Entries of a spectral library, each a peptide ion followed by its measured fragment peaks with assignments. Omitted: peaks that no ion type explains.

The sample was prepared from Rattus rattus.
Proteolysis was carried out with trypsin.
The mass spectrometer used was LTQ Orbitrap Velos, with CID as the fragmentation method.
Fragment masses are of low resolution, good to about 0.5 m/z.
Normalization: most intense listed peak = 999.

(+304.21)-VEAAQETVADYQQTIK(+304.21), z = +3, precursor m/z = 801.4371
404.34:135 b1, 451.39:999 y1
452.39:236 y1 isotope, 533.35:126 b2
557.95:699 b8-H2O^2+, 564.42:491 y2
565.39:147 y2 isotope, 602.52:112 b9^2+
604.38:129 b3, 660.12:117 b10^2+
665.51:689 y3, 666.52:147 y3 isotope
675.48:227 b4, 803.51:170 b5
869.70:333 b13^2+, 920.31:789 b14^2+
932.63:171 b6, 933.67:105 b6 isotope
1015.63:182 b7-H2O, 1033.59:192 b7
1114.58:109 b8-H2O, 1132.66:367 b8
1133.62:194 b8 isotope, 1199.66:123 y7
1203.63:270 b9, 1204.64:140 b9 isotope
1252.66:160 y8-H2O, 1270.67:124 y8
1318.63:208 b10, 1319.67:164 b10 isotope
1481.70:159 b11, 1482.72:124 b11 isotope
1609.71:122 b12
Probability correct: 99%

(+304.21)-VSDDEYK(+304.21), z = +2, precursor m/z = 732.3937
404.33:862 b1, 491.37:156 b2
606.23:879 b3, 607.22:238 b3 isotope
614.35:605 y2, 703.34:308 b4-H2O
704.34:146 b4-H2O isotope, 743.25:459 y3
850.18:539 b5, 858.19:879 y4
859.31:261 y4 isotope, 973.15:237 y5
974.12:133 y5 isotope, 1060.14:999 y6
1061.10:686 y6 isotope
Probability correct: 99%

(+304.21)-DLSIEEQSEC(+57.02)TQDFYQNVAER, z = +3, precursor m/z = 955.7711
304.28:419 y2, 357.33:91 y3-H2O
375.34:886 y3, 376.31:148 y3 isotope
420.32:263 b1, 474.31:201 y4
533.32:285 b2, 588.33:721 y5
589.37:236 y5 isotope, 620.40:142 b3
698.50:113 y6-H2O, 699.50:113 y6-NH3
715.48:167 b4-H2O, 716.46:875 y6
717.44:347 y6 isotope, 733.55:400 b4
734.53:157 b4 isotope, 844.50:80 b5-H2O
862.60:514 b5, 863.59:279 b5 isotope
879.51:909 y7, 880.53:480 y7 isotope
920.31:160 b13^2+, 991.58:395 b6
992.59:212 b6 isotope, 1026.56:378 y8
1027.58:260 y8 isotope, 1075.75:273 b15^2+
1119.63:620 b7, 1120.64:317 b7 isotope
1139.79:168 b16^2+, 1141.59:442 y9
1142.57:304 y9 isotope, 1196.81:192 b17^2+
1206.60:189 b8, 1207.60:110 b8 isotope
1245.87:999 b18^2+, 1281.90:229 b19^2+
1335.69:456 b9, 1336.68:375 b9 isotope
1346.46:553 b20^2+, 1495.77:132 b10
1496.71:127 b10 isotope
Probability correct: 90%

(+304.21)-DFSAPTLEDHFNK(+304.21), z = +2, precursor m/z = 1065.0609
420.29:837 b1, 421.46:128 b1 isotope
451.34:167 y1, 565.44:164 y2
567.33:193 b2, 636.32:294 b3-H2O
637.40:100 b3-H2O isotope, 654.33:350 b3
655.36:94 b3 isotope, 697.41:156 a4
707.44:347 b4-H2O, 708.55:157 b4-H2O isotope
712.48:203 y3, 725.44:472 b4
726.44:183 b4 isotope, 831.46:98 y4-H2O
849.51:999 y4, 850.65:365 y4 isotope
964.54:237 y5, 965.54:143 y5 isotope
1036.64:167 b7, 1093.60:106 y6
1165.56:297 b8, 1166.62:115 b8 isotope
1206.58:98 y7, 1262.68:102 b9-H2O
1280.62:883 b9, 1281.61:741 b9 isotope
1386.68:130 y9-H2O, 1387.67:173 y9-NH3
1388.66:101 y9-NH3 isotope, 1404.73:891 y9
1405.71:882 y9 isotope, 1417.63:128 b10
1475.75:259 y10, 1476.77:173 y10 isotope
1562.75:201 y11, 1563.71:151 y11 isotope
1678.82:137 b12, 1709.76:501 y12
1710.76:539 y12 isotope
Probability correct: 99%

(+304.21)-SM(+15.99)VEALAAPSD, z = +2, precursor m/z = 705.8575
221.16:33 y2, 300.22:36 y3-H2O
318.23:659 y3, 389.29:131 y4
390.22:25 y4 isotope, 460.25:31 y5
573.37:28 y6, 838.51:47 b5
951.60:74 b6, 1004.71:39 b7-H2O
1022.66:321 b7, 1023.70:17 b7 isotope
1093.68:999 b8, 1094.68:64 b8 isotope
Probability correct: 99%